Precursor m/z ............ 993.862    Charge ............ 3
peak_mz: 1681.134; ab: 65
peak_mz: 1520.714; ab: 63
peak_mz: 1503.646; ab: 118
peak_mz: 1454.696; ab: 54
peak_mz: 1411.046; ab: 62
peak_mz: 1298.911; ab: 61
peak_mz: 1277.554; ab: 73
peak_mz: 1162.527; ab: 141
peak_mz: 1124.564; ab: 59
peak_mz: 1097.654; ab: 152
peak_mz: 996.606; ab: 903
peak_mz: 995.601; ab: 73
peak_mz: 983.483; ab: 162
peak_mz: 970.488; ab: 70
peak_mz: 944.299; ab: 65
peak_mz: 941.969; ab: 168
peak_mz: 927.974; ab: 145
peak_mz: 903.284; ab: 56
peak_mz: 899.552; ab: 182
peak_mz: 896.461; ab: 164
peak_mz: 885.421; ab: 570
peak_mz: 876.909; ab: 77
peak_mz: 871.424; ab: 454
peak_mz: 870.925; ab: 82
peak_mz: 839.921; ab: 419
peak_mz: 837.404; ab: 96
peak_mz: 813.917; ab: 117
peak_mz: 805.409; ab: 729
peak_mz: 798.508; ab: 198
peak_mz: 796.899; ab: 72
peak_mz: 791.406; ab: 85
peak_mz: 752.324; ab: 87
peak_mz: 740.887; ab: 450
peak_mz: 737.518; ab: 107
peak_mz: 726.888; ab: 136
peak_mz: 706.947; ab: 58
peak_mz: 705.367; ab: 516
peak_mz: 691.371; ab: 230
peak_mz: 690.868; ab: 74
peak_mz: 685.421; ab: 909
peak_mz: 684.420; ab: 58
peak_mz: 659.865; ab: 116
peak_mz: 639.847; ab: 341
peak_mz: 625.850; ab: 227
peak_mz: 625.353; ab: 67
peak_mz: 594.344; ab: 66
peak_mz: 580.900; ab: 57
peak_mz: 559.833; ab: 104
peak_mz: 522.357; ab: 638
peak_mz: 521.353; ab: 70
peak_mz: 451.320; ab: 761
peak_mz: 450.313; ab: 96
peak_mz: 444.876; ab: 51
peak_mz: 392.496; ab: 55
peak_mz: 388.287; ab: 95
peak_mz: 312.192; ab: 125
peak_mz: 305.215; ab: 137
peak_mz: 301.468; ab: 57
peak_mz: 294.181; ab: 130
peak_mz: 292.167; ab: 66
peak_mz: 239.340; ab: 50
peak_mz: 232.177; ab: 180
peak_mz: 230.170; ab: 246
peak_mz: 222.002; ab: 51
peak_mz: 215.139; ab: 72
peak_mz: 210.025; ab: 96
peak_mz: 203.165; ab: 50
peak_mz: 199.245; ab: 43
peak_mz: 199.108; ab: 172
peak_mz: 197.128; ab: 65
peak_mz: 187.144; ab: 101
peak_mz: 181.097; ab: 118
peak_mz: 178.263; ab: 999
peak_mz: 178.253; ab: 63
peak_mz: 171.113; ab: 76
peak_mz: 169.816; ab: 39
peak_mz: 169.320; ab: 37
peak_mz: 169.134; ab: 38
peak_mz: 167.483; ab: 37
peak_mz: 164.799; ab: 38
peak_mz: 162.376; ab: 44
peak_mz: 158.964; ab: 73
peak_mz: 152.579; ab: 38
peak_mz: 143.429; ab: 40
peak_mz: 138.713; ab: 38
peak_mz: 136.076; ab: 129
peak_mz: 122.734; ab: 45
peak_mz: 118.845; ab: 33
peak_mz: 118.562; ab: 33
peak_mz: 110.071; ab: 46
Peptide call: (tmtpro)-K(tmtpro)H(ox)NNC(cam)MAEC(cam)LTPTIYAK(tmtpro), tentative, 55% / (tmtpro)-K(tmtpro)HNNC(cam)M(ox)AEC(cam)LTPTIYAK(tmtpro), tentative, 45%
These differ only in where the modification sits.
Taxon: Mus musculus
Precursor neutral mass: 2978.564 Da
Fragment annotation (top candidate):
110.071,Imm-H
136.076,Imm-Y
171.113,int(TP-CO)
181.097,int(TP-H2O)
187.144,int(LT-CO)
197.128,int(LT-H2O)
199.108,int(TP)
215.139,int(LT)
294.181,int(LTP-H2O)
305.215,intact tag
312.192,int(LTP)
451.320,y1
522.357,y2
559.833,b4^2+
639.847,b5^2+
685.421,y3
705.367,b6^2+
737.518,b1
740.887,b7^2+
796.899,b8-NH3^2+
798.508,y4
805.409,b8^2+
876.909,b9-NH3^2+
885.421,b9^2+
899.552,y5
941.969,b10^2+
983.483,b11-H2O^2+
996.606,y6
1097.654,y7

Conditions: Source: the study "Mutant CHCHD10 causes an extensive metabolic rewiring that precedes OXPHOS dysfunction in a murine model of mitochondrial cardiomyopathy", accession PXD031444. The sample under study is from Mus musculus. The sample: material: heart. Digestion protease: trypsin. The peptide ions were fragmented by HCD; the mass spectrometer was Orbitrap Fusion Lumos.